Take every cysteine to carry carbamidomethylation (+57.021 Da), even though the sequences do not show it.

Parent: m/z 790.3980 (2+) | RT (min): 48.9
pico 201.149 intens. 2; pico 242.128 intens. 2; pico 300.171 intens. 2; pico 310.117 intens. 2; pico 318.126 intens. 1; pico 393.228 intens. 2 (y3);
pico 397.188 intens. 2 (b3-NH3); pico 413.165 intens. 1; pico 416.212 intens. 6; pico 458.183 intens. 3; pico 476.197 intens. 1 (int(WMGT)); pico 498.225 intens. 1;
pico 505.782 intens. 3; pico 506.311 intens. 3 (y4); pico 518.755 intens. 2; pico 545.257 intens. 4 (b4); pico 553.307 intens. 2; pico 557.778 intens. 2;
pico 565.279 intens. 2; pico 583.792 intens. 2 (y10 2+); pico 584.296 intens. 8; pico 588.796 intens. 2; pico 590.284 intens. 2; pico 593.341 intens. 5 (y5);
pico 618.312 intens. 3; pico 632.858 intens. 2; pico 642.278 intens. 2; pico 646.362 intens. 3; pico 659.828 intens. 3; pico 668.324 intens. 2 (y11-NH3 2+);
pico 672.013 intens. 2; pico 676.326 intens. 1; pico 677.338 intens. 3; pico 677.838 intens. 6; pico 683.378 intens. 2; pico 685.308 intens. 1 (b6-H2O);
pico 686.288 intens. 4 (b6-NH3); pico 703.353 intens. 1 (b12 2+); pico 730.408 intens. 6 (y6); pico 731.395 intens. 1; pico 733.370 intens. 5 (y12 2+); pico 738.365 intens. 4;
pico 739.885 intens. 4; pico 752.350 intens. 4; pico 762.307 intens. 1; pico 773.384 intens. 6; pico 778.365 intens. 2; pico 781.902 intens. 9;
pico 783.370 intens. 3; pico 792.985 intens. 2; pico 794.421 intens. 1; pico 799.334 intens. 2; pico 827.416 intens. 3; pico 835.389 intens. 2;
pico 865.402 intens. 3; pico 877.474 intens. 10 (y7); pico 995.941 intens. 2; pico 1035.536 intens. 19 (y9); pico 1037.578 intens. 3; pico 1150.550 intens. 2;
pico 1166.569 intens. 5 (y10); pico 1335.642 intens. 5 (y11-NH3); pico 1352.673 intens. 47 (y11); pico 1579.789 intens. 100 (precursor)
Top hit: NLWMGTFHSIFAR
ID confidence: 99%
Mods: none
Formula: C74H106N20O17S
Calculated mass: 1578.7766 Da
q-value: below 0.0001

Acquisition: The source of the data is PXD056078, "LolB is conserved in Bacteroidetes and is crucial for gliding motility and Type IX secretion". Taxon: Flavobacterium johnsoniae. The digestion used trypsin. MS/MS acquired on timsTOF Pro.